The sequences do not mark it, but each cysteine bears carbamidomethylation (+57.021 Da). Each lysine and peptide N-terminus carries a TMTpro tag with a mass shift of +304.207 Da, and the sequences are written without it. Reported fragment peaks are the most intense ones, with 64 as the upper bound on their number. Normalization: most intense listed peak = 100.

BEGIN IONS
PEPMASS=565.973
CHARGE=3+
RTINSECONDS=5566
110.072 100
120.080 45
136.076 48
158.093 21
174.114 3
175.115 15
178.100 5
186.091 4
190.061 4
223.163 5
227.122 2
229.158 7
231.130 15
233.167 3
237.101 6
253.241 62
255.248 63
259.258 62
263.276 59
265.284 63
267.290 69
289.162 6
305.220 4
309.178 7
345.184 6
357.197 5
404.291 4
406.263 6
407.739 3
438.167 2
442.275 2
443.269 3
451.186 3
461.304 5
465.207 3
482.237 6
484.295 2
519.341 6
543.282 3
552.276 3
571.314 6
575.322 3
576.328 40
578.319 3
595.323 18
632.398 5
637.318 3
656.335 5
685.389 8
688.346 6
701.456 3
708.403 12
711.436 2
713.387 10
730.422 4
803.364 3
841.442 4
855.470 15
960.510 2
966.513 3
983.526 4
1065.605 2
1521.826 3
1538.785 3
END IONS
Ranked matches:
  VGDHQFLLYSGR [99%]
Modifications: only the fixed ones; Intensity explained: 39%; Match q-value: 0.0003; Residues whose order the peaks leave open: V1-G2, Y9-R12
Peak assignments:
| m/z | ion |
|---|---|
| 110.072 | imm H |
| 120.080 | imm F |
| 136.076 | imm Y |
| 158.093 | y1-NH3 |
| 289.162 | y5-H2O 2+ |
| 357.197 | b4 2+ |
| 461.304 | b2 |
| 465.207 | y4-NH3 |
| 482.237 | y4 |
| 552.276 | y9-NH3 2+ |
| 576.328 | b3 |
| 595.323 | y5 |
| 685.389 | a4 |
| 708.403 | y6 |
| 713.387 | b4 |
| 841.442 | b5 |
| 855.470 | y7 |
| 966.513 | y8-NH3 |
| 983.526 | y8 |

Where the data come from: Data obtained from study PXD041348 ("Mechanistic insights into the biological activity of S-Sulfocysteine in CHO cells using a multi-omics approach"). Material from Cricetulus griseus was analysed. Conditions of this sample: run type: fraction series; strain: CHO-K1 GS; material: cells; extract: tryptic peptides, high pH reversed-phase fraction; fraction: fraction 3. Cleaved with trypsin. For these measurements the instrument was timsTOF Pro.